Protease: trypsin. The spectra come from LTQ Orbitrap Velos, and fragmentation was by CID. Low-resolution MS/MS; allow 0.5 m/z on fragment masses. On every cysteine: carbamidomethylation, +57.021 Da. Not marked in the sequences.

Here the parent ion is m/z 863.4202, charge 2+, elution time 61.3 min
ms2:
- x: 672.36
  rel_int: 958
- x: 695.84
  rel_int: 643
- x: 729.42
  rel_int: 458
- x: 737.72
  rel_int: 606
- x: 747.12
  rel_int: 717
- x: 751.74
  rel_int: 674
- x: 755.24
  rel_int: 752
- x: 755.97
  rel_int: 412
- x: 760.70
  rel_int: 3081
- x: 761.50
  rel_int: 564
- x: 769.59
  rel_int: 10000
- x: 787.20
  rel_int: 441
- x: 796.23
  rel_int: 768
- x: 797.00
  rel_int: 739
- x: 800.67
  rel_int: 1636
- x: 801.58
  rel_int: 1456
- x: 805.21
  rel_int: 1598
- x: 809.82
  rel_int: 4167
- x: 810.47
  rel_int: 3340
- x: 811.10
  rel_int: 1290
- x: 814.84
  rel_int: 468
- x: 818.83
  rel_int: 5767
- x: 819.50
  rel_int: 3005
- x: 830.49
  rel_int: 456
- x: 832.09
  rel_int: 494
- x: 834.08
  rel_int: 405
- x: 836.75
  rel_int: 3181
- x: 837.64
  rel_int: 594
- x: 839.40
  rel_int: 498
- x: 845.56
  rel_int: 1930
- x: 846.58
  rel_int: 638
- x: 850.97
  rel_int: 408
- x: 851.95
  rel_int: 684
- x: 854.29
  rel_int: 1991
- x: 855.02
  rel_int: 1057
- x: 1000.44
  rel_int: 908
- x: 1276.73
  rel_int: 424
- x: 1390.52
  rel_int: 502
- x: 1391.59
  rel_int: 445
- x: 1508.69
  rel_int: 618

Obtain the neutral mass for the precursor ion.
Result 1724.826 Da; calc: (m/z − 1.00728) × 2.

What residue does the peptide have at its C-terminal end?
Alanine (A)

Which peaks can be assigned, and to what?
769.59 = b13^2 | 818.83 = b14^2 or y14-H2O^2 | 854.29 = parent-H2O^2 | 800.67 = b7 | 672.36 = b6 | 1000.44 = b9 | 1390.52 = b12 | 1391.59 = b12+i | 1276.73 = b11

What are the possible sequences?
ATEEQLKTVM(+15.99)ENFVA
Estimated confidence: 98%

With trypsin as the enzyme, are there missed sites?
1, after K7.

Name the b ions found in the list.
b6, b7, b9, b11, b12 and b13.

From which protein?
Albumin (ALB, P02769, Bos taurus), residues 562 to 576.